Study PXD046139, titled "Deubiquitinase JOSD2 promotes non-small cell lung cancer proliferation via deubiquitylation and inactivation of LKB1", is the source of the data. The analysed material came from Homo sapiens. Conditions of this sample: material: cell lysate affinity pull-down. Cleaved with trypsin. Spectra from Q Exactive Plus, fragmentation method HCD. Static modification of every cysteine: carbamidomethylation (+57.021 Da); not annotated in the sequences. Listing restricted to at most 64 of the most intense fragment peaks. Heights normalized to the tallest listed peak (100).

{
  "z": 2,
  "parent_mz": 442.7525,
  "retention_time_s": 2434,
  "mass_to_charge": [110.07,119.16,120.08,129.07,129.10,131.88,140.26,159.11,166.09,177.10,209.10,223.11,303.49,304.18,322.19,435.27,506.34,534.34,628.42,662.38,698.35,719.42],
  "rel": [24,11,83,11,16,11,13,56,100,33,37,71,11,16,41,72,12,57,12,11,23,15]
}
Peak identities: y1 +F at 166.09, y2 +G at 223.11, b2 +HA at 209.10, b3 +L at 322.19, b4 +I at 435.27, b5 +V at 534.34, b7 +QG at 719.42, b3-H2O at 304.18, a5 at 506.34, immonium H at 110.07, immonium F at 120.08
Interpretation: HALIVQGF
Posterior probability: 0.99
Formula: C42H65N11O10; Mass error: -1.3 ppm; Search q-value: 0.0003; From protein: General transcription factor 3C polypeptide 3 (GTF3C3, Q9Y5Q9); Measured neutral mass: 883.490 Da; Order taken from the database: H1-A2